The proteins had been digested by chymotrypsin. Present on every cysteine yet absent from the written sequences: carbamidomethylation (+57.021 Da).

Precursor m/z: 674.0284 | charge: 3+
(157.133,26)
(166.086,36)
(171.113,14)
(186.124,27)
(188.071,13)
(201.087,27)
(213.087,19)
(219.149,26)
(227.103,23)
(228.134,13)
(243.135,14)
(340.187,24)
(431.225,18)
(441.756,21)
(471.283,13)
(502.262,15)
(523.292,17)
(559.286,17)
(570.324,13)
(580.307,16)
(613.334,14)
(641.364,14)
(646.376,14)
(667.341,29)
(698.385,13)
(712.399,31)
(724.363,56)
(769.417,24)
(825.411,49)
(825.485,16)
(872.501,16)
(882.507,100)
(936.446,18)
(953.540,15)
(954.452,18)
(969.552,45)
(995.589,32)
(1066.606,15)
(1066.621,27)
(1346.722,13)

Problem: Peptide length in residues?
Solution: Length: 21 residues.

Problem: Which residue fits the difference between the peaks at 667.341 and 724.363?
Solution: It works out to 57.022, which fits glycine (G) (residue mass 57.021).

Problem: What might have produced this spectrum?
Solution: ALQGKDVIGLAETGSGKTGAF (firm)

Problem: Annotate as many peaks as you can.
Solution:
y1	166.086
y5	523.292
y6	580.307
y7	667.341
y8	724.363
y9	825.411
y10	954.452
b6	613.334
b7	712.399
b8	825.485
b9	882.507
b9^2	441.756
b10	995.589
b11	1066.621
y10-H2O	936.446
a2	157.133
internal IG	171.113
internal GK	186.124
internal AE	201.087

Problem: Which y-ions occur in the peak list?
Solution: y1, y5, y6, y7, y8, y9 and y10.

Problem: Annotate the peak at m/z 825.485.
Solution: For m/z 825.485, the assignment is b8: the first 8 residues (ALQGKDVI), charge 1+.

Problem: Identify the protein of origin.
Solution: Putative ATP-dependent RNA helicase T26G10.1 (T26G10.1, P34580), residues 78 to 98.